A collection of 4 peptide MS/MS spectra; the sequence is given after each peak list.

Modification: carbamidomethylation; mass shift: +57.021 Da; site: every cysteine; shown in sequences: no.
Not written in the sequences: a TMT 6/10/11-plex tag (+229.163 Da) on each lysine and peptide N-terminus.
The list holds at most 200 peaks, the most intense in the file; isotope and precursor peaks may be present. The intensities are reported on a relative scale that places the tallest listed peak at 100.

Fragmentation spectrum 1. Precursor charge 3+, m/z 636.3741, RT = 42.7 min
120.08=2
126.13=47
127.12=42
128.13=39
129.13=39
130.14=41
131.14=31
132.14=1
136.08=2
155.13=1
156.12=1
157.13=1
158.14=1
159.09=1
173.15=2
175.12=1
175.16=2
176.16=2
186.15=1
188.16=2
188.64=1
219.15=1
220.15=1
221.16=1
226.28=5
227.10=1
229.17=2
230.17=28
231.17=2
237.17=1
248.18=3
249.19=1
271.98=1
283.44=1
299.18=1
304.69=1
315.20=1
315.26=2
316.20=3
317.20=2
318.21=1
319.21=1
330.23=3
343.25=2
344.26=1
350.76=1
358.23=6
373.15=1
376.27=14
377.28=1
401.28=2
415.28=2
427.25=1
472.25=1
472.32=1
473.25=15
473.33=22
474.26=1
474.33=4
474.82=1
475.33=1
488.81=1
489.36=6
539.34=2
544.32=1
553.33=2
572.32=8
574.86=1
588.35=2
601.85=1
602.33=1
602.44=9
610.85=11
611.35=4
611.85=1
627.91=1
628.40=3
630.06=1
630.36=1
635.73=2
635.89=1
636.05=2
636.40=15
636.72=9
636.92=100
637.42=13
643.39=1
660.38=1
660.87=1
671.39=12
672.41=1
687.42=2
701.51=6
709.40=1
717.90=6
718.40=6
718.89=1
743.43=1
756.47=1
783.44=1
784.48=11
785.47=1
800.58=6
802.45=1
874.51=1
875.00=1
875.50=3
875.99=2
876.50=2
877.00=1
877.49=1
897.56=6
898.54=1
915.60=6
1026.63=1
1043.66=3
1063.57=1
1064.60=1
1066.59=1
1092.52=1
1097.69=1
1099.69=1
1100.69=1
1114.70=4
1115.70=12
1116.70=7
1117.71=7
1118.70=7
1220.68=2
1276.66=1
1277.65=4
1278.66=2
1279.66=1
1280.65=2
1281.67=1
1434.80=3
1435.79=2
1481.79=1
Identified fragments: {"376.27": "y1 +K", "473.33": "y2 +P", "237.17": "y2++", "588.35": "y3 +D", "687.42": "y4 +V", "802.45": "y5 +D", "343.25": "b1 +I", "350.76": "b2++ +K", "415.28": "b3++ +E", "488.81": "b4++ +F", "553.33": "b5++ +E", "1220.68": "b6 +D", "610.85": "b6++", "660.38": "b7++ +V", "1434.80": "b8 +D", "717.90": "b8++", "544.32": "b5-H2O++", "601.85": "b6-H2O++", "602.33": "b6-NH3++", "315.26": "a1", "630.36": "parent-H2O+++", "120.08": "imm. F", "230.17": "intact tag", "126.13": "reporter ion", "127.12": "reporter ion", "128.13": "reporter ion", "129.13": "reporter ion", "130.14": "reporter ion", "131.14": "reporter ion", "132.14": "reporter ion 13C", "231.17": "intact tag 13C", "344.26": "b1 13C", "377.28": "y1 13C", "474.33": "y2 13C", "611.35": "b6++ 13C", "611.85": "b6++ 13C2", "718.40": "b8++ 13C"}
Possible peptides:
1. IKEFEDVDPK (near certain)
Modifications: only the fixed ones | Cleavages seen: 9 of 9 | Source protein: Transcription initiation factor TFIID subunit 3 (TAF3, Q5VWG9) | Taxon: Homo sapiens

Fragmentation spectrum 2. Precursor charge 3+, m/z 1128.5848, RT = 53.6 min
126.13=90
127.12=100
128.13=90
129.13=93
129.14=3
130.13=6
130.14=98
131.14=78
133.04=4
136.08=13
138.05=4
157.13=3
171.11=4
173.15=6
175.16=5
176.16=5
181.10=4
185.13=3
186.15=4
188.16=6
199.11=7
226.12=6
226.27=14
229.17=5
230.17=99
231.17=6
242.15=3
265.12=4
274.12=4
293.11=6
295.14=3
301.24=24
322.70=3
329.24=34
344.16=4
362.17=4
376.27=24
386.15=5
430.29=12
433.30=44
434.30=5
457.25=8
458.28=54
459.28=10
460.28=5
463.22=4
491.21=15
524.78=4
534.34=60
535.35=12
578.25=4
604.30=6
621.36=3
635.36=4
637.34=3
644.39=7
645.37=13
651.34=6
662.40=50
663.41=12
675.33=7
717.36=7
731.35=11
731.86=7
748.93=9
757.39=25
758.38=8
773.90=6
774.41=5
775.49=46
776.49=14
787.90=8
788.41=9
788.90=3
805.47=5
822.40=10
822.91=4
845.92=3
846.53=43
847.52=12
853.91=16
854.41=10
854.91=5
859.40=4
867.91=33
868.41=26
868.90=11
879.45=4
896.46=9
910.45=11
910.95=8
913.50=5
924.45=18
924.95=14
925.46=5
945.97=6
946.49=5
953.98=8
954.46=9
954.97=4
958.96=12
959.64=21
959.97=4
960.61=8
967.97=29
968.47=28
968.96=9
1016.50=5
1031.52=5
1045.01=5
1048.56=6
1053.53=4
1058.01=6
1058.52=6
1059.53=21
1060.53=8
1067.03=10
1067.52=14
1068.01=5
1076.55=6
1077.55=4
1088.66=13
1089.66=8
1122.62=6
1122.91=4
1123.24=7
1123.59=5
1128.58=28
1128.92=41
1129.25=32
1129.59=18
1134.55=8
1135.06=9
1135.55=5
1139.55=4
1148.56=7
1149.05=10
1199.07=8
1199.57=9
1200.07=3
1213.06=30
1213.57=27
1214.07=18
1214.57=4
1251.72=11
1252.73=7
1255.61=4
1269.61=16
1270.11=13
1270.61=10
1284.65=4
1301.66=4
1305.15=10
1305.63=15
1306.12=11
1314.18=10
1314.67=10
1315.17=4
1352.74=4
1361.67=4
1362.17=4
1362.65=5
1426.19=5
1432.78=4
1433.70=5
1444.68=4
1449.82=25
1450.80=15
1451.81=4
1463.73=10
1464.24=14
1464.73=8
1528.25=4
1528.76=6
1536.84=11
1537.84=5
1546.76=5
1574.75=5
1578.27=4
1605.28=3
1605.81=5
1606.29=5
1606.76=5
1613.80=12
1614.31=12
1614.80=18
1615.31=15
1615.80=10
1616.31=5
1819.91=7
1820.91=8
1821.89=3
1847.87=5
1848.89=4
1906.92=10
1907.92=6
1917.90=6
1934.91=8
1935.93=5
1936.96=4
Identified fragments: {"376.27": "y1 +K", "433.30": "y2 +G", "534.34": "y3 +T", "662.40": "y4 +Q", "775.49": "y5 +L", "846.53": "y6 +A", "1088.66": "y8 +EL", "1251.72": "y9 +Y", "1352.74": "y10 +T", "1449.82": "y11 +P", "1536.84": "y12 +S", "1314.18": "y20++", "1463.73": "y23++ +PSD", "1528.25": "y24++ +E", "329.24": "b1 +V", "458.28": "b2 +E", "757.39": "b5 +PSD", "913.50": "b6 +R", "457.25": "b6++", "1076.55": "b7 +Y", "1301.66": "b9 +PQ", "651.34": "b9++", "731.35": "b10++ +C", "1574.75": "b11 +L", "787.90": "b11++", "867.91": "b12++ +C", "1847.87": "b13 +L", "924.45": "b13++", "1934.91": "b14 +S", "967.97": "b14++", "1016.50": "b15++ +P", "1067.03": "b16++ +T", "1148.56": "b17++ +Y", "1213.06": "b18++ +E", "1269.61": "b19++ +L", "1305.15": "b20++ +A", "1361.67": "b21++ +L", "644.39": "y4-H2O", "645.37": "y4-NH3", "322.70": "y4-H2O++", "1432.78": "y11-NH3", "896.46": "b6-NH3", "1059.53": "b7-NH3", "1284.65": "b9-NH3", "1444.68": "b10-NH3", "859.40": "b12-NH3++", "1917.90": "b14-NH3", "958.96": "b14-H2O++", "1058.01": "b16-H2O++", "1139.55": "b17-H2O++", "301.24": "a1", "430.29": "a2", "1048.56": "a7", "1906.92": "a14", "1122.91": "parent-NH3+++", "1128.58": "parent+++", "157.13": "internal LA-CO", "171.11": "internal PT-CO", "181.10": "internal PT-H2O", "185.13": "internal LA", "199.11": "internal PT", "226.12": "internal PQ", "242.15": "internal LQ", "265.12": "internal TY", "274.12": "internal CL", "293.11": "internal YE", "344.16": "internal PTY-H2O", "362.17": "internal PTY", "386.15": "internal PQC", "491.21": "internal PTYE", "604.30": "internal PTYEL", "675.33": "internal PTYELA", "133.04": "imm. C(cam)", "136.08": "imm. Y", "230.17": "intact tag", "126.13": "reporter ion", "127.12": "reporter ion", "128.13": "reporter ion", "129.13": "reporter ion", "129.14": "reporter ion", "130.13": "reporter ion", "130.14": "reporter ion", "131.14": "reporter ion", "231.17": "intact tag 13C", "434.30": "y2 13C", "459.28": "b2 13C", "535.35": "y3 13C", "663.41": "y4 13C", "776.49": "y5 13C", "847.52": "y6 13C", "868.41": "b12++ 13C", "868.90": "b12++ 13C2", "924.95": "b13++ 13C", "925.46": "b13++ 13C2", "968.47": "b14++ 13C", "968.96": "b14++ 13C2", "1058.52": "b16-H2O++ 13C", "1060.53": "b7-NH3 13C", "1077.55": "b7 13C", "1089.66": "y8 13C", "1123.24": "parent-NH3+++ 13C", "1128.92": "parent+++ 13C", "1129.25": "parent+++ 13C2", "1129.59": "parent+++ 13C3", "1213.57": "b18++ 13C", "1214.07": "b18++ 13C2", "1214.57": "b18++ 13C3", "1252.73": "y9 13C", "1270.11": "b19++ 13C", "1270.61": "b19++ 13C2", "1314.67": "y20++ 13C", "1315.17": "y20++ 13C2", "1362.17": "b21++ 13C", "1464.24": "y23++ 13C", "1464.73": "y23++ 13C2", "1528.76": "y24++ 13C", "1537.84": "y12 13C", "1848.89": "b13 13C", "1907.92": "a14 13C", "1935.93": "b14 13C"}
Possible peptides:
1. VEPSDRYPQCLCLSPTYELALQTGK (near certain)
Modifications: only the fixed ones | Cleavages seen: 21 of 24 | Source protein: ATP-dependent RNA helicase DDX19A (DDX19A, Q9NUU7) | Taxon: Homo sapiens

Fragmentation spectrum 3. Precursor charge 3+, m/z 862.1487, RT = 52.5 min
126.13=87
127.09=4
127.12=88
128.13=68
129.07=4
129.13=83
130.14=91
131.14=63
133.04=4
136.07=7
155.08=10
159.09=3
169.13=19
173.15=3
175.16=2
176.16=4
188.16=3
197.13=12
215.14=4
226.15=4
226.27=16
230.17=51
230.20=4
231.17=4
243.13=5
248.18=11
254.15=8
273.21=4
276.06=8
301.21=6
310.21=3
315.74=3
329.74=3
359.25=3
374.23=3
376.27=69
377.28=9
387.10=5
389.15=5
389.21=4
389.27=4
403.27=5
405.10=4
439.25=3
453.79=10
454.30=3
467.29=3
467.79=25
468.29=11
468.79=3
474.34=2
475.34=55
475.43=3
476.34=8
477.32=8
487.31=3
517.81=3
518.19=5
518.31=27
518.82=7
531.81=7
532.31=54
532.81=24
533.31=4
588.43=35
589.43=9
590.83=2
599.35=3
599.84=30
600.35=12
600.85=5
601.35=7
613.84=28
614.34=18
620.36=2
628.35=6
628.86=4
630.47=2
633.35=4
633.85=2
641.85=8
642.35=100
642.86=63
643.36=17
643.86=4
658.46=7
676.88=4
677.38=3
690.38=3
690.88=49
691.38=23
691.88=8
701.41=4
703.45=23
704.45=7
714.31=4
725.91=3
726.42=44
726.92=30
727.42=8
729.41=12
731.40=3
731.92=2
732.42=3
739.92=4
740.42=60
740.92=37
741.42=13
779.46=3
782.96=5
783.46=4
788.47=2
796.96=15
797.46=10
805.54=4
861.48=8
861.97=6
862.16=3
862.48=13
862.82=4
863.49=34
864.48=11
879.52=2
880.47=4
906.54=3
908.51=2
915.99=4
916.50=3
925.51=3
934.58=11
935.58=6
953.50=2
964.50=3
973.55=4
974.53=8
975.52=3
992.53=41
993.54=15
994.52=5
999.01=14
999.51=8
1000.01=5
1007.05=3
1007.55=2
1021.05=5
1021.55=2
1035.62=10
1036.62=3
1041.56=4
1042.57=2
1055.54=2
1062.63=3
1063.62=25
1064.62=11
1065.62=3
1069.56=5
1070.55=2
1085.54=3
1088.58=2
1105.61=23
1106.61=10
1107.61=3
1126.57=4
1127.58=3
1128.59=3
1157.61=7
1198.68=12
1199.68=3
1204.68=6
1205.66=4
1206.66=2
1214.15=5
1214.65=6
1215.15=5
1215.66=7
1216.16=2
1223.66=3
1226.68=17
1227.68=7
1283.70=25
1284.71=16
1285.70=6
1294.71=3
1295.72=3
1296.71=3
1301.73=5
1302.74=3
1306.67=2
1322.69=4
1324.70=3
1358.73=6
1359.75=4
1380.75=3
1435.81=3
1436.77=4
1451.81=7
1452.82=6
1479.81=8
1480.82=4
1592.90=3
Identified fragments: {"376.27": "y1 +K", "475.34": "y2 +V", "588.43": "y3 +I", "703.45": "y4 +D", "992.53": "y6 +EC", "1105.61": "y7 +I", "1204.68": "y8 +V", "1301.73": "y9 +P", "301.21": "b1 +A", "658.46": "b2 +K", "329.74": "b2++", "805.54": "b3 +F", "403.27": "b3++", "934.58": "b4 +E", "467.79": "b4++", "1063.62": "b5 +E", "532.31": "b5++", "1226.68": "b6 +Y", "613.84": "b6++", "1283.70": "b7 +G", "642.35": "b7++", "1380.75": "b8 +P", "690.88": "b8++", "1479.81": "b9 +V", "740.42": "b9++", "1592.90": "b10 +I", "796.96": "b10++", "999.01": "b13++ +ECD", "1088.58": "y7-NH3", "633.35": "b7-H2O++", "731.40": "b9-H2O++", "273.21": "a1", "630.47": "a2", "1035.62": "a5", "1198.68": "a6", "127.09": "internal GP-CO", "155.08": "internal GP", "169.13": "internal PV-CO", "197.13": "internal PV", "215.14": "internal IE-CO", "243.13": "internal IE", "254.15": "internal GPV", "276.06": "internal CD", "310.21": "internal PVI", "387.10": "internal ECD-H2O", "389.15": "internal CDI", "405.10": "internal ECD", "439.25": "internal PVIE", "518.19": "internal IECD", "714.31": "internal PVIECD", "133.04": "imm. C(cam)", "136.07": "imm. Y", "230.17": "intact tag", "126.13": "reporter ion", "127.12": "reporter ion", "128.13": "reporter ion", "129.13": "reporter ion", "130.14": "reporter ion", "131.14": "reporter ion", "231.17": "intact tag 13C", "377.28": "y1 13C", "468.29": "b4++ 13C", "468.79": "b4++ 13C2", "476.34": "y2 13C", "532.81": "b5++ 13C", "533.31": "b5++ 13C2", "589.43": "y3 13C", "614.34": "b6++ 13C", "633.85": "b7-H2O++ 13C", "642.86": "b7++ 13C", "643.36": "b7++ 13C2", "643.86": "b7++ 13C3", "691.38": "b8++ 13C", "691.88": "b8++ 13C2", "704.45": "y4 13C", "740.92": "b9++ 13C", "741.42": "b9++ 13C2", "797.46": "b10++ 13C", "935.58": "b4 13C", "993.54": "y6 13C", "999.51": "b13++ 13C", "1000.01": "b13++ 13C2", "1036.62": "a5 13C", "1064.62": "b5 13C", "1065.62": "b5 13C2", "1106.61": "y7 13C", "1107.61": "y7 13C2", "1199.68": "a6 13C", "1227.68": "b6 13C", "1284.71": "b7 13C", "1285.70": "b7 13C2", "1302.74": "y9 13C", "1480.82": "b9 13C"}
Possible peptides:
1. AKFEEYGPVIECDIVK (near certain)
Modifications: only the fixed ones | Cleavages seen: 14 of 15

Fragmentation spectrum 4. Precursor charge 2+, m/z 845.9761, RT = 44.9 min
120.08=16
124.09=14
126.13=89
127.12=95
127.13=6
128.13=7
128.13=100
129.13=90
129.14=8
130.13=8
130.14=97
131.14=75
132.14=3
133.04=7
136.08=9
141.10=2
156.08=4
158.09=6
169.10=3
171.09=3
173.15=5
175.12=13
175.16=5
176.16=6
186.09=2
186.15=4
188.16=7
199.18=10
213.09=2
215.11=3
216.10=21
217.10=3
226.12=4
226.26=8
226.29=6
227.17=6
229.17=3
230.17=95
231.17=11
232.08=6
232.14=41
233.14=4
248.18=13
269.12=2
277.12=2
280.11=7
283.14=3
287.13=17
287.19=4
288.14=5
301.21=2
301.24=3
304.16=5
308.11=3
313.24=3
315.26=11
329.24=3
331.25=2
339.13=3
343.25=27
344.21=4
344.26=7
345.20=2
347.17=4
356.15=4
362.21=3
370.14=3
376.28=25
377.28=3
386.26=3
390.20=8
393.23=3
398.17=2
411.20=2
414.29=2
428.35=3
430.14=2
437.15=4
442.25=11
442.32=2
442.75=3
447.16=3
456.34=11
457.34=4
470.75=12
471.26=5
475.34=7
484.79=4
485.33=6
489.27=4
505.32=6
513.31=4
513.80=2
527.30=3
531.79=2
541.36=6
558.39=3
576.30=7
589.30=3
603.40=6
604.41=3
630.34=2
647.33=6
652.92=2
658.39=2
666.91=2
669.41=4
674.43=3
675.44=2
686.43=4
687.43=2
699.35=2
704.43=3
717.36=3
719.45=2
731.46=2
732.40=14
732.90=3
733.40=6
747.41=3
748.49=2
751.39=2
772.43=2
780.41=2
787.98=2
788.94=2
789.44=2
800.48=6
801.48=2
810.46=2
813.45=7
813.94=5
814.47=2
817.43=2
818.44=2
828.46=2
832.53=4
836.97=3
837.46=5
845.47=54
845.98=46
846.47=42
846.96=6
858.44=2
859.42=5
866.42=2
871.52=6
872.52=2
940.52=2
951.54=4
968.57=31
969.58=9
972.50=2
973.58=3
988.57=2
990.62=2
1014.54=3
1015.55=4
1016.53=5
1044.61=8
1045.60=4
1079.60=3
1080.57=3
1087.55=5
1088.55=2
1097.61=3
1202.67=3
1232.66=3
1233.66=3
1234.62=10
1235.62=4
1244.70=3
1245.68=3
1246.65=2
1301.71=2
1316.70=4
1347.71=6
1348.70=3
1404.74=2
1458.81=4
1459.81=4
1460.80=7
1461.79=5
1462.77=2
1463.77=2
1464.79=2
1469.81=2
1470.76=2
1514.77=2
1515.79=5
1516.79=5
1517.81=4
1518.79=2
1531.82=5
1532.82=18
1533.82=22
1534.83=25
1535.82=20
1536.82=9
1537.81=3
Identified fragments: {"376.28": "y1 +K", "505.32": "y2 +E", "719.45": "y4 +TI", "832.53": "y5 +L", "1044.61": "y7 +PD", "1202.67": "y9 +SA", "390.20": "b1 +C", "489.27": "b2 +V", "576.30": "b3 +S", "647.33": "b4 +A", "859.42": "b6 +PD", "972.50": "b7 +L", "362.21": "a1", "836.97": "parent-H2O++", "837.46": "parent-NH3++", "133.04": "imm. C(cam)", "230.17": "intact tag", "126.13": "reporter ion", "127.12": "reporter ion", "127.13": "reporter ion", "128.13": "reporter ion", "128.13": "reporter ion", "129.13": "reporter ion", "129.14": "reporter ion", "130.13": "reporter ion", "130.14": "reporter ion", "131.14": "reporter ion", "132.14": "reporter ion 13C", "231.17": "intact tag 13C", "377.28": "y1 13C"}
Possible peptides:
1. CVSAPDLTIEK (very likely)
Modifications: only the fixed ones | Cleavages seen: 8 of 10 | Source protein: E3 ubiquitin-protein ligase RNF169 (RNF169, Q8NCN4) | Taxon: Homo sapiens

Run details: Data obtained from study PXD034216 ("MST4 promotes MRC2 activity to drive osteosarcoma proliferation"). The sample was taken from Homo sapiens. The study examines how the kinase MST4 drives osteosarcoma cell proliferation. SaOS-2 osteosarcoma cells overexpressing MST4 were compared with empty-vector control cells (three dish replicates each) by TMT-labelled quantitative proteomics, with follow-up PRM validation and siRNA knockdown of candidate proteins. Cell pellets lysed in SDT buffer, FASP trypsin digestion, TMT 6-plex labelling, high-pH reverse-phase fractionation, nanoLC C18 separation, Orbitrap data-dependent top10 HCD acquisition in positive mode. Sample details: strain: SaOS-2; material: osteosarcoma cells; tmt mix: MST4 overexpression and empty vector control, three replicates each. Digestion: trypsin. Instrument used: Orbitrap Fusion. Fragmentation used: HCD.